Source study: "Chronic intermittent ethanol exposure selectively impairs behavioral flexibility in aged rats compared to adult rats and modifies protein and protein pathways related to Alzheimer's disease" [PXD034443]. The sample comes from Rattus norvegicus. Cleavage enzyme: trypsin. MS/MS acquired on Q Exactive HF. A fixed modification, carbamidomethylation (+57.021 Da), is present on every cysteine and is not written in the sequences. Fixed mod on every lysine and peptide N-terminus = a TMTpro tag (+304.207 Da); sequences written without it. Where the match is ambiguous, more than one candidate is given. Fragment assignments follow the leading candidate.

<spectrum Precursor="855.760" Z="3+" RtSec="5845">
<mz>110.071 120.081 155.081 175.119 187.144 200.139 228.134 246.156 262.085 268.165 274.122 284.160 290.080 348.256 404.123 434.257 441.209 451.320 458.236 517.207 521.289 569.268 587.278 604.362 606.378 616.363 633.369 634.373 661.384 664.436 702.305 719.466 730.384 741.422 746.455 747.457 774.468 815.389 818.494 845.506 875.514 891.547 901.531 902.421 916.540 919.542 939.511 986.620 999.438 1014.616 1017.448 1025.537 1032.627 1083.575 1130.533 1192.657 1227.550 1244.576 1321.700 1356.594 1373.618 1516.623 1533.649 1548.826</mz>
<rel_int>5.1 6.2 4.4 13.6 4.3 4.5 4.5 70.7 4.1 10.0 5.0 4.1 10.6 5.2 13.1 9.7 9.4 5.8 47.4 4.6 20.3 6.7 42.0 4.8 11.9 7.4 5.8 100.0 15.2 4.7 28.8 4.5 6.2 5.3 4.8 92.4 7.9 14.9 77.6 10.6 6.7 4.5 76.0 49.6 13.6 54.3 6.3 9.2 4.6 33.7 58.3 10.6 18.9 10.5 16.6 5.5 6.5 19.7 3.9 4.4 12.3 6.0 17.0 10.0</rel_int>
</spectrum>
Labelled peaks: 175.119 -> y1, 246.156 -> y2, 458.236 -> y4, 587.278 -> y5, 702.305 -> y6, 815.389 -> y7, 902.421 -> y8, 1017.448 -> y9, 1130.533 -> y10, 1244.576 -> y11, 1373.618 -> y12, 1533.649 -> y13, 434.257 -> b1, 521.289 -> b2, 634.373 -> b3, 747.457 -> b4, 818.494 -> b5, 919.542 -> b6, 1032.627 -> b7, 1192.657 -> b8, 1321.700 -> b9, 1548.826 -> b11, 441.209 -> y4-NH3, 569.268 -> y5-H2O, 999.438 -> y9-H2O, 1227.550 -> y11-NH3, 1356.594 -> y12-NH3, 1516.623 -> y13-NH3, 616.363 -> b3-H2O, 901.531 -> b6-H2O, 1014.616 -> b7-H2O, 606.378 -> a3, 719.466 -> a4, 891.547 -> a6, 200.139 -> int NL-CO, 228.134 -> int NL, 262.085 -> int CE-CO, 274.122 -> int LC, 290.080 -> int CE, 404.123 -> int CEN, 517.207 -> int LCEN
Suggested sequence: ESIIATLCENLDSLDEPDAR
Conf.: secure, 99%
Share of listed intensity explained: 86%
Backbone bonds with an ion: 18 of 19
Source protein: AP-2 complex subunit beta (Ap2b1, P62944)
Species: Rattus norvegicus
Specificity: one end was not made by the enzyme